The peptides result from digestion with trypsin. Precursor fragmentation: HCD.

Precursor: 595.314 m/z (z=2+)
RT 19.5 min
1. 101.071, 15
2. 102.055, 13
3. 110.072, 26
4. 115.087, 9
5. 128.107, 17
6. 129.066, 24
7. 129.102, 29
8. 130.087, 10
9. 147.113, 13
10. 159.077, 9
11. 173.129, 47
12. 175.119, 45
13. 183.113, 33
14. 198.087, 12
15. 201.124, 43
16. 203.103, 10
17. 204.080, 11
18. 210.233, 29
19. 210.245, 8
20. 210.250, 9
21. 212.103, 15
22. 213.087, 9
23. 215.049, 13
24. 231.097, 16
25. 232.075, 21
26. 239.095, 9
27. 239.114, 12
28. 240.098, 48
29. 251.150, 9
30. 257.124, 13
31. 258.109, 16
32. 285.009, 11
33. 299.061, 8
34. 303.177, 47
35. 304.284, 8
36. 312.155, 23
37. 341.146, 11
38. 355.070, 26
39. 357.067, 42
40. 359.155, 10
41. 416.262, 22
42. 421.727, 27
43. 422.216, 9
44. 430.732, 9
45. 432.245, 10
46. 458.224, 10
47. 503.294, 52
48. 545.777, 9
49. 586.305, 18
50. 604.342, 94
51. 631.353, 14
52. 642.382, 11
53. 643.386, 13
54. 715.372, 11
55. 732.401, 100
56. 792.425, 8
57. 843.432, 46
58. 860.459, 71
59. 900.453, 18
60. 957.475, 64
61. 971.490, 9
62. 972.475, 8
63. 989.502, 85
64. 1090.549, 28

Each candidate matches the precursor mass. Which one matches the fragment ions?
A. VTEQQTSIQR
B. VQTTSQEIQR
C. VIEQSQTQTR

VTEQQTSIQR, candidate A. The counts of b and y ions that match are 13 for A, 5 for B and 3 for C.

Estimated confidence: 0.99
Interpreted peaks: 101.07 = imm Q | 102.06 = imm E | 173.13 = a2 | 175.12 = y1 | 183.11 = b2-H2O | 201.12 = b2 | 203.10 = internal TE-CO | 213.09 = internal TE-H2O | 231.10 = internal TE | 240.10 = internal EQ-H2O | 257.12 = internal QQ | 258.11 = internal EQ | 303.18 = y2 | 312.16 = b3-H2O | 341.15 = internal TEQ-H2O | 359.16 = internal TEQ | 416.26 = y3 | 421.73 = y7-H2O++ | 422.22 = y7-NH3++ | 430.73 = y7++ | 458.22 = b4 | 503.29 = y4 | 545.78 = y9++ | 586.31 = prec-H2O++ | 604.34 = y5 | 715.37 = y6-NH3 | 732.40 = y6 | 843.43 = y7-NH3 | 860.46 = y7 | 971.49 = y8-H2O | 972.48 = y8-NH3 | 989.50 = y8 | 1090.55 = y9